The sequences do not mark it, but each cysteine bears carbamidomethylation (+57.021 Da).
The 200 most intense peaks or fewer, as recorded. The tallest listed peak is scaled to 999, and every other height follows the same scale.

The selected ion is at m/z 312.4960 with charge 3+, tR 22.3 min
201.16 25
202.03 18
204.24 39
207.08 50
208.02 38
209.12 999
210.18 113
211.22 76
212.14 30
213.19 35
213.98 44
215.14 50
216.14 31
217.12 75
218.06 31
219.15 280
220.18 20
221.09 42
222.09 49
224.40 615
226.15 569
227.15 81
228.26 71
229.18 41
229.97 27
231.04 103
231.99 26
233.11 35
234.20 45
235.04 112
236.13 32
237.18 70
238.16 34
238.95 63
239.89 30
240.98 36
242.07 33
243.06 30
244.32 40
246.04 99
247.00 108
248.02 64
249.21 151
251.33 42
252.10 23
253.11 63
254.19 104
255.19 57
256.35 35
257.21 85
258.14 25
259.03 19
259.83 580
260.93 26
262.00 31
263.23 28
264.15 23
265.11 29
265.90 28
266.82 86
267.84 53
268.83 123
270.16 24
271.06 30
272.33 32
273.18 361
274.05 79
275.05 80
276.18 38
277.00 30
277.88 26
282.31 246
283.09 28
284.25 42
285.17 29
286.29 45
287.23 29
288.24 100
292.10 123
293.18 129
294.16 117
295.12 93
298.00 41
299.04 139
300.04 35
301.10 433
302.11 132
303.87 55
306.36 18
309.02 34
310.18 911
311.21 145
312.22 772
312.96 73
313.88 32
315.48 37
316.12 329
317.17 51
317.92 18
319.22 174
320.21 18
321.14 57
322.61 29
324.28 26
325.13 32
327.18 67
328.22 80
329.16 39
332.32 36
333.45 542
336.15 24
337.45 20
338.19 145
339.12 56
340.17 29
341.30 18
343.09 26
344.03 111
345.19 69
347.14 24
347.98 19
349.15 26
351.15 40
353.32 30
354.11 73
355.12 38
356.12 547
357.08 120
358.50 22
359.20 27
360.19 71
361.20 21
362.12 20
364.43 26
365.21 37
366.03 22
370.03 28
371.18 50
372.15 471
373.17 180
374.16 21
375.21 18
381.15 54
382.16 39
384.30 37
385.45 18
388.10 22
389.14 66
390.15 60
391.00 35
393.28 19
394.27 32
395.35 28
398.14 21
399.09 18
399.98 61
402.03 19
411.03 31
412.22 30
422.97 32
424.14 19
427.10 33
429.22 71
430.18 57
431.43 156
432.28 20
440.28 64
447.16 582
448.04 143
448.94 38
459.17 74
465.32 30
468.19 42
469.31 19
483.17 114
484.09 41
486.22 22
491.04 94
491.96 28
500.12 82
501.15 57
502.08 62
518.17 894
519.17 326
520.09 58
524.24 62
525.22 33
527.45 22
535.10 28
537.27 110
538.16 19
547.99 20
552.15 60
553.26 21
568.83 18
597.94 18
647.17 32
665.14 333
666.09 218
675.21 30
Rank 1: GNVFAHYK, probability 90%
Modified residues: none | Monoisotopic mass: 934.4661 Da | Precursor error: +0.1 ppm | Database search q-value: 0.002 | Protein's organism: Bacillus subtilis | Measured neutral mass: 934.466 Da
Peak labels: y4++ 259.83, y2-H2O 292.10, y2 310.18, y5++ 333.45, y3 447.16, y3 13C 448.04, y4 518.17, y4 13C 519.17, y5 665.14

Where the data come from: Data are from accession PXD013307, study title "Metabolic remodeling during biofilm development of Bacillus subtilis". Organism(s): Bacillus subtilis subsp. subtilis NCIB 3610 = ATCC 6051 = DSM 10. The protein sample was treated with trypsin for digestion. Fragmentation = HCD. The fragment scans are low resolution (about ±0.5 m/z).